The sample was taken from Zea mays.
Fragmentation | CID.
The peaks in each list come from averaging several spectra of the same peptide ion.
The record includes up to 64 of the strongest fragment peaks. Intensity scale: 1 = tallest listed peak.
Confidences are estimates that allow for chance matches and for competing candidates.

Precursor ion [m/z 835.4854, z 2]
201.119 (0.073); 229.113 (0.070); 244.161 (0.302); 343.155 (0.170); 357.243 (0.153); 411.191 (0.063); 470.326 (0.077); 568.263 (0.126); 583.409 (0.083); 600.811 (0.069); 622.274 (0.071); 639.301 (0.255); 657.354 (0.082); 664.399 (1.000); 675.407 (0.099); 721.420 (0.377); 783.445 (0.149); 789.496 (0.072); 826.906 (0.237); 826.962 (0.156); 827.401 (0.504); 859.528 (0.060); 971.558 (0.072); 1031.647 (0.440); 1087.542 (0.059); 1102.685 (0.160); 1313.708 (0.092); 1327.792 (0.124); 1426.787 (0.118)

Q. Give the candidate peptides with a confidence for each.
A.
#1 DINPQAPTHILIIPK 99%

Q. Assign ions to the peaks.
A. 201.119 a2, 229.113 b2, 244.161 y2, 343.155 b3, 357.243 y3, 411.191 internal NPQA, 470.326 y4, 568.263 b5, 583.409 y5, 600.811 b11(2+), 622.274 b6-17, 639.301 b6, 657.354 b12(2+), 664.399 y12(2+), 675.407 internal PTHILI, 721.420 y13(2+), 826.962 parent-17(2+), 1031.647 y9, 1087.542 b10, 1102.685 y10, 1313.708 b12, 1327.792 y12, 1426.787 b13

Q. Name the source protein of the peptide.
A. 14 kDa zinc-binding protein (ZBP14, P42856), residues 43 to 57.

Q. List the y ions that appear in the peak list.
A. y2, y3, y4, y5, y9, y10, y12 and y13.

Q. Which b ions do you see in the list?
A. b2, b3, b5, b6, b10, b11, b12 and b13.

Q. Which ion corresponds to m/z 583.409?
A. The signal at m/z 583.409 is annotated y5: the last 5 residues (LIIPK), charge 1+.